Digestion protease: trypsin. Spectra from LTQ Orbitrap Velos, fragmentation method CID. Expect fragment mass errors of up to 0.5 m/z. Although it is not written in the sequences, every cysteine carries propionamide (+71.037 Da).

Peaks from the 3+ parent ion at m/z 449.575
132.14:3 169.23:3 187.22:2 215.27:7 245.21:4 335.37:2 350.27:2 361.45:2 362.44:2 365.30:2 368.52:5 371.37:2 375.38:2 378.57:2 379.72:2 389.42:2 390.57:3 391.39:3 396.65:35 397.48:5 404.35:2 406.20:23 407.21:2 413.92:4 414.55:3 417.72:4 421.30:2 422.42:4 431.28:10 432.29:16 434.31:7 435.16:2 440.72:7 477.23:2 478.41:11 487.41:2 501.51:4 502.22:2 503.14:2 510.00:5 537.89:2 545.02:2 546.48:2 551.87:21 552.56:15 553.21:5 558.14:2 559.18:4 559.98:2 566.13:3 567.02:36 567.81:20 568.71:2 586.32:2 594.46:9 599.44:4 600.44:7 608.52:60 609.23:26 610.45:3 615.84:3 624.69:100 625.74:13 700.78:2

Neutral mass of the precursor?
Mass (neutral) 1345.703 Da, computed as (m/z − 1.00728) × 3.

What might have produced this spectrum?
1. VDDKVNFHFIL: 90%

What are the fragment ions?
132.14 -> y1, 215.27 -> b2, 245.21 -> y2, 406.20 -> b10³⁺, 478.41 -> b8²⁺, 551.87 -> b9²⁺, 567.02 -> y9²⁺, 608.52 -> b10²⁺, 624.69 -> y10²⁺

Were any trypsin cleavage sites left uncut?
1 skipped, after K4.

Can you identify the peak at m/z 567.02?
mz=567.02; ion=y9²⁺; description=the last 9 residues (DKVNFHFIL), charge 2+